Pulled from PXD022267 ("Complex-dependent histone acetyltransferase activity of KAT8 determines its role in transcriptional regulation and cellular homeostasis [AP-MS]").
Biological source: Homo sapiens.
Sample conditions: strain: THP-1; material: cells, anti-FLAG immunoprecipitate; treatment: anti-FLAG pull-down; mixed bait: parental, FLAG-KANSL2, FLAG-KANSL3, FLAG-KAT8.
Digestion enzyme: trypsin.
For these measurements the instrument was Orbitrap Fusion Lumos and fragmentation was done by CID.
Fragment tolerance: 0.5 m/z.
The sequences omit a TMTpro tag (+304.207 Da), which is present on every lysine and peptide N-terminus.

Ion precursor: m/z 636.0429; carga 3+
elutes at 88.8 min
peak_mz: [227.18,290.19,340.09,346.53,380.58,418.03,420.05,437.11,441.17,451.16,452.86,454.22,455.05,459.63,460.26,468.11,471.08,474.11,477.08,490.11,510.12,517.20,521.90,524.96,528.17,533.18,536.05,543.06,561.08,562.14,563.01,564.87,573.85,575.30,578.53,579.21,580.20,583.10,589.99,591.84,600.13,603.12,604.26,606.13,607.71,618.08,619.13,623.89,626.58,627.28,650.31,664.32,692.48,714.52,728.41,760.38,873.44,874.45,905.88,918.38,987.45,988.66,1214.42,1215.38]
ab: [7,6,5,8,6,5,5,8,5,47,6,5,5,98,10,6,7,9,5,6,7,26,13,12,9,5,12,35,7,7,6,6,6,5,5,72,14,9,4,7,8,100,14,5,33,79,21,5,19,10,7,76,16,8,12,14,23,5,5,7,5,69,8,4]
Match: LNVELDPEIQK
Confidence: 50%
Could also be: LNVEIDPEIQK - 50%
Precursor neutral mass: 1905.107 Da
Peaks accounted for (first sequence): 290.19 = y2++ | 346.53 = y3++ | 418.03 = b1 | 437.11 = b5++ | 451.16 = y1 | 459.63 = y5++ | 517.20 = y6++ | 543.06 = b7++ | 573.85 = y7++ | 579.21 = y2 | 580.20 = y2 iso1 | 603.12 = a3 | 607.71 = b8++ | 664.32 = b9++ | 692.48 = y3 | 728.41 = b10++ | 760.38 = b4 | 873.44 = b5 | 874.45 = b5 iso1 | 918.38 = y5 | 988.66 = b6 | 1214.42 = b8 | 1215.38 = b8 iso1